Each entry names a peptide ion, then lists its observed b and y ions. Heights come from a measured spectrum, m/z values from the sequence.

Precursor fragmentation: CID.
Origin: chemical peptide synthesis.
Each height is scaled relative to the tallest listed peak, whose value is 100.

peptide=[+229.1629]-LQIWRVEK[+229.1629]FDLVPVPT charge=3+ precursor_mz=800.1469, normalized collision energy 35
993.6006|100.0 <b12++>
1091.6613|87.0 <b14++>
887.4873|51.0 <y8>
944.0665|38.0 <b11++>
1042.1271|16.0 <b13++>
413.2395|2.0 <y4>
577.8478|2.0 <b7++>
756.4767|2.0 <b8++>
1028.5933|2.0 <y15++>
830.0110|1.0 <b9++>
1154.6884|1.0 <b7>

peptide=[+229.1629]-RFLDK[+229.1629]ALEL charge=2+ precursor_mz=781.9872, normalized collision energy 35
761.4507|100.0 <b4>
802.5236|81.0 <y5>
716.4398|51.0 <b8++>
595.3765|22.0 <b6++>
651.9185|22.0 <b7++>
559.8580|10.0 <b5++>
1177.7030|8.0 <y8>
646.4238|6.0 <b3>
917.5505|6.0 <y6>
386.2713|5.0 <b1>
533.3397|2.0 <b2>
1030.6345|2.0 <y7>

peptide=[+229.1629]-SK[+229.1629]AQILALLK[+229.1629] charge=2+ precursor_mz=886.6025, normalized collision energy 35
585.8842|100.0 <b7++>
1099.7240|96.0 <b6>
376.2757|87.0 <y1>
1170.7611|85.0 <b7>
1283.8451|81.0 <b8>
1396.9292|74.0 <b9>
642.4262|71.0 <b8++>
489.3598|65.0 <y2>
673.4810|62.0 <y4>
986.6399|61.0 <b5>
786.5651|59.0 <y5>
602.4438|55.0 <y3>
674.4601|48.0 <b2>
873.5558|44.0 <b4>
1098.7448|43.0 <y8>
550.3656|40.0 <b6++>
745.4973|40.0 <b3>
728.5050|34.0 <y9++>
899.6491|25.0 <y6>
1027.7076|25.0 <y7>
493.8236|24.0 <b5++>
698.9683|14.0 <b9++>
1456.0027|5.0 <y9>
317.2022|4.0 <b1>

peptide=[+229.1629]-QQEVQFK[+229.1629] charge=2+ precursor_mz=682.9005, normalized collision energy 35
615.3300|100.0 <b3>
1007.5723|80.0 <y6>
651.4027|78.0 <y3>
750.4711|72.0 <y4>
842.4570|67.0 <b5>
523.3442|62.0 <y2>
714.3984|52.0 <b4>
376.2757|49.0 <y1>
879.5137|42.0 <y5>
486.2874|40.0 <b2>
358.2288|39.0 <b1>
989.5254|38.0 <b6>
375.7392|7.0 <y4++>
504.2898|3.0 <y6++>

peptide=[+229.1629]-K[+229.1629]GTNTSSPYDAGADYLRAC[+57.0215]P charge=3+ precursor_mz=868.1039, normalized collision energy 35
755.4011|100.0 <b10++>
779.3868|39.4 <y6>
1093.5095|39.4 <y10>
567.8296|26.2 <b7++>
790.9197|24.6 <b11++>
912.4624|19.7 <b14++>
1022.4724|18.0 <y9>
819.4304|16.4 <b12++>
1134.6519|16.4 <b7>
697.8876|14.8 <b9++>
859.5402|14.8 <b4>
524.3136|11.5 <b6++>
894.4138|11.5 <y7>
1468.6526|11.5 <y13>
1208.5365|9.8 <y11>
778.3459|8.2 <y14++>
587.4281|6.6 <b1>
734.8299|6.6 <y13++>
821.8619|6.6 <y15++>
1047.6199|6.6 <b6>
480.7976|4.9 <b5++>
616.3235|4.9 <y5>
686.3035|4.9 <y12++>
745.4973|4.9 <b3>
854.9490|4.9 <b13++>
960.5878|4.9 <b5>
965.4509|4.9 <y8>
993.9941|4.9 <b15++>
1008.4418|4.9 <y19++>
1050.5361|4.9 <b16++>
1164.1052|4.9 <b18++>
1244.1206|4.9 <b19++>
430.2737|3.3 <b4++>
503.2395|3.3 <y4>
644.4496|3.3 <b2>
1128.5867|3.3 <b17++>
1371.5997|3.3 <y12>
979.9311|1.6 <y18++>
1555.6846|1.6 <y14>
1580.8320|1.6 <b11>

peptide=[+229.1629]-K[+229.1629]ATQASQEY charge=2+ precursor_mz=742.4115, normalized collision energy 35
651.8745|100.0 <b8++>
587.4281|47.0 <b1>
523.3240|12.0 <b6++>
479.8079|10.0 <b5++>
444.2894|9.0 <b4++>
958.6086|9.0 <b5>
1045.6406|8.0 <b6>
887.5715|7.0 <b4>
526.2144|6.0 <y4>
658.4652|4.0 <b2>
759.5129|3.0 <b3>
1173.6992|3.0 <b7>
725.3101|2.0 <y6>
597.2515|1.0 <y5>

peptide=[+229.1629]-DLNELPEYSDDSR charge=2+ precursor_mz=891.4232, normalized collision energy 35
814.4508|100.0 <b5>
701.3668|78.0 <b4>
968.3956|72.0 <y8>
1520.6954|61.0 <b11>
1081.4796|38.0 <y9>
1040.5461|36.0 <b7>
742.3002|35.0 <y6>
1405.6685|31.0 <b10>
871.3428|28.0 <y7>
572.3242|25.0 <b3>
262.1510|24.0 <y2>
345.1971|23.0 <b1>
377.1779|22.0 <y3>
1437.6492|19.0 <y12>
1203.6095|16.0 <b8>
1324.5652|15.0 <y11>
458.2812|13.0 <b2>
1607.7274|12.0 <b12>
579.2369|8.0 <y5>
1210.5222|8.0 <y10>
719.3282|6.0 <y12++>
1290.6415|6.0 <b9>
662.7862|5.0 <y11++>
911.5035|5.0 <b6>
492.2049|3.0 <y4>
371.6537|2.0 <y6++>
436.1750|2.0 <y7++>
541.2435|2.0 <y9++>
484.7014|1.0 <y8++>
605.7648|1.0 <y10++>

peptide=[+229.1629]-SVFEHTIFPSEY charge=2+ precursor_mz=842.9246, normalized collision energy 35
1190.6407|100.0 <b8>
1043.5723|53.0 <b7>
495.2086|49.0 <y4>
642.2770|47.0 <y5>
752.3877|36.0 <b11++>
595.8240|26.0 <b8++>
930.4882|14.0 <b6>
465.7478|12.0 <b6++>
522.2898|11.0 <b7++>
692.3817|10.0 <b4>
644.3504|8.0 <b9++>
687.8664|6.0 <b10++>
398.1558|3.0 <y3>
563.3391|3.0 <b3>
993.4677|3.0 <y8>
311.1237|2.0 <y2>
416.2707|2.0 <b2>
755.3610|2.0 <y6>
635.2930|1.0 <y10++>
856.4087|1.0 <y7>

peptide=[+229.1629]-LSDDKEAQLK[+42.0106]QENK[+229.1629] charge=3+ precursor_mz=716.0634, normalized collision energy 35
747.4199|100.0 <y4>
490.3187|92.0 <y2>
619.3613|86.0 <y3>
828.9357|85.0 <b12++>
700.3851|73.0 <b10++>
917.4777|60.0 <b6>
376.2757|57.0 <y1>
764.4144|53.0 <b11++>
1116.5735|33.0 <b8>
615.3562|28.0 <y8++>
885.9572|25.0 <b13++>
515.8083|23.0 <y6++>
988.5148|23.0 <b7>
558.7903|22.0 <b8++>
459.2663|21.0 <y5++>
1030.6094|19.0 <y6>
679.8775|18.0 <y9++>
858.9519|17.0 <y12++>
1229.6575|15.0 <b9>
545.3132|13.0 <b3>
579.8376|12.0 <y7++>
788.4351|9.0 <b5>
801.4385|9.0 <y11++>
902.4680|9.0 <y13++>
494.7611|8.0 <b7++>
1399.7631|8.0 <b10>
374.2136|7.0 <y4++>
394.7212|6.0 <b5++>
430.2863|5.0 <b2>
660.3402|5.0 <b4>
743.9250|5.0 <y10++>
1158.6680|5.0 <y7>
245.6630|4.0 <y2++>
343.2543|2.0 <b1>
1358.7477|2.0 <y9>

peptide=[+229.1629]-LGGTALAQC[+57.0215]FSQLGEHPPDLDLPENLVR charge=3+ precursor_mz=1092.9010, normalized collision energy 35
1377.7373|100.0 <y12>
1219.1046|97.0 <b21++>
840.4938|89.0 <y7>
689.3723|69.0 <y12++>
950.4828|47.0 <b16++>
1068.6047|35.0 <y9>
1762.8995|31.0 <b15>
941.5618|30.0 <b8>
727.4097|26.0 <y6>
1551.7920|24.0 <b27++>
1388.6943|23.0 <b24++>
1275.6466|22.0 <b22++>
813.5032|21.0 <b7>
742.4661|19.0 <b6>
757.9017|18.0 <y13++>
1899.9585|18.0 <b16>
1105.0491|17.0 <b19++>
1467.7244|16.0 <y27++>
501.3144|14.0 <y4>
1280.6844|13.0 <y11>
629.3820|12.0 <b5>
1183.6317|12.0 <y10>
1576.8354|12.0 <b13>
955.5208|10.0 <y8>
1248.6608|10.0 <b10>
1410.7029|10.0 <y25++>
1445.7158|10.0 <b25++>
1514.7961|10.0 <y13>
1502.2578|9.0 <b26++>
822.4230|8.0 <y14++>
1360.1791|8.0 <y24++>
907.4758|7.0 <y16++>
999.0092|7.0 <b17++>
1101.5924|7.0 <b9>
1268.1184|7.0 <y22++>
1335.6929|7.0 <b11>
1463.7515|7.0 <b12>
1700.8602|7.0 <y15>
630.3569|5.0 <y5>
850.9338|5.0 <y15++>
1168.5706|5.0 <y20++>
1324.6605|5.0 <y23++>
558.3448|4.0 <b4>
1161.5912|4.0 <b20++>
1633.8569|4.0 <b14>
343.2543|3.0 <b1>
457.2972|3.0 <b3>
1015.0211|3.0 <y18++>
1232.5999|3.0 <y21++>
534.8060|2.0 <y9++>
971.5051|2.0 <y17++>
1047.5356|2.0 <b18++>
1813.9443|2.0 <y16>
400.2757|1.0 <b2>
478.2640|1.0 <y8++>
1439.2136|1.0 <y26++>

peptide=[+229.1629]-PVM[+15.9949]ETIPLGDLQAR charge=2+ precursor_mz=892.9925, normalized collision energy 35
487.2987|100.0 <y4>
869.4839|100.0 <y8>
916.5011|50.0 <b6>
1298.6864|50.0 <b10>
1083.6157|33.3 <y10>
426.2914|16.7 <b2>
803.4171|16.7 <b5>
982.5680|16.7 <y9>
1212.6583|16.7 <y11>

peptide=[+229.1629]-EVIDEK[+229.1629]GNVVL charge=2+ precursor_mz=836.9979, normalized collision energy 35
771.4506|100.0 <b10++>
721.9164|59.0 <b9++>
672.3822|51.0 <b8++>
686.3922|35.0 <b4>
987.6036|24.0 <y7>
815.4348|12.0 <b5>
359.2128|9.0 <b1>
458.2812|9.0 <b2>
586.8500|8.0 <b6++>
1102.6306|8.0 <y8>
571.3653|6.0 <b3>
858.5610|6.0 <y6>
1215.7146|6.0 <y9>
657.8951|5.0 <y10++>
1314.7831|5.0 <y10>
615.3607|4.0 <b7++>
1229.7142|1.0 <b7>

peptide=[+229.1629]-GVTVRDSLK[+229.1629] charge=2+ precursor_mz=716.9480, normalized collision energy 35
576.3918|100.0 <y3>
857.5042|73.0 <b6>
376.2757|40.0 <y1>
691.4188|33.0 <y4>
1057.6204|16.0 <b8>
742.4773|15.0 <b5>
489.3598|12.0 <y2>
586.3762|12.0 <b4>
487.3078|10.0 <b3>
386.2601|9.0 <b2>
1047.6360|9.0 <y7>
529.3138|8.0 <b8++>
473.7978|7.0 <y6++>
287.1917|6.0 <b1>
429.2558|6.0 <b6++>
944.5363|6.0 <b7>
946.5883|6.0 <y6>
472.7718|4.0 <b7++>
524.3217|4.0 <y7++>
573.8558|4.0 <y8++>
847.5199|4.0 <y5>
1146.7043|2.0 <y8>
424.2636|1.0 <y5++>